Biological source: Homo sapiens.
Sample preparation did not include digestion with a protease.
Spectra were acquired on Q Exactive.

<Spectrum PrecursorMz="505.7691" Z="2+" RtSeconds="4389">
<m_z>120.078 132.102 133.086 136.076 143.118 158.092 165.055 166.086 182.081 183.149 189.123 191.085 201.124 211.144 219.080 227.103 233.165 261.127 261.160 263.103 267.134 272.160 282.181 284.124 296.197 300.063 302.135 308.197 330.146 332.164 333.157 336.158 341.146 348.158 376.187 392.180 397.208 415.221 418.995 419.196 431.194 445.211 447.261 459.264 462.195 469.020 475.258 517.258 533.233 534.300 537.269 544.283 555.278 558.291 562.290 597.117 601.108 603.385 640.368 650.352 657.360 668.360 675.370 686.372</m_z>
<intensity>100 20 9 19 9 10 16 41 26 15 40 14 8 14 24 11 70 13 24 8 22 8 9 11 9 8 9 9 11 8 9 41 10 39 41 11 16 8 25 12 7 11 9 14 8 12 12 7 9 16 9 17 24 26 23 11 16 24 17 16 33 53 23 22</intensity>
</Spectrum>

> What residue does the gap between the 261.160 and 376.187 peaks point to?
Subtraction gives 115.027, which matches the residue mass of aspartate (D) (115.027).

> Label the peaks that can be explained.
233.165 is a2+ | 336.158 is y3+ | 376.187 is b3+ | 189.123 is y2+ | 348.158 is int. SIM[Oxidation] | 657.360 is b6-H2O+ | 261.160 is b2+ | 675.370 is b6+ | 562.290 is b5+ | 686.372 is y7-CH4SO+ | 419.196 is int. SIM[Oxidation]A | 475.258 is b4+ | 284.124 is int. DVS-H2O | 330.146 is int. SIM[Oxidation]-H2O | 302.135 is int. DVS | 447.261 is a4+ | 332.164 is int. IM[Oxidation]A | 272.160 is y3-CH4SO+ | 415.221 is int. DVSI

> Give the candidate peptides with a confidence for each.
LFDVSIM[Oxidation]AV
How sure: 0.99

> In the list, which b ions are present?
b2, b3, b4, b5 and b6.

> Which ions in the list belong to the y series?
y2 and y3.

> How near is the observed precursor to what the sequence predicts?
Error in ppm: +8.1 (calculated m/z 505.7650).

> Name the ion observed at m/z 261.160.
m/z 261.160 is identified as b2+, representing the first 2 residues (LF), charge 1+.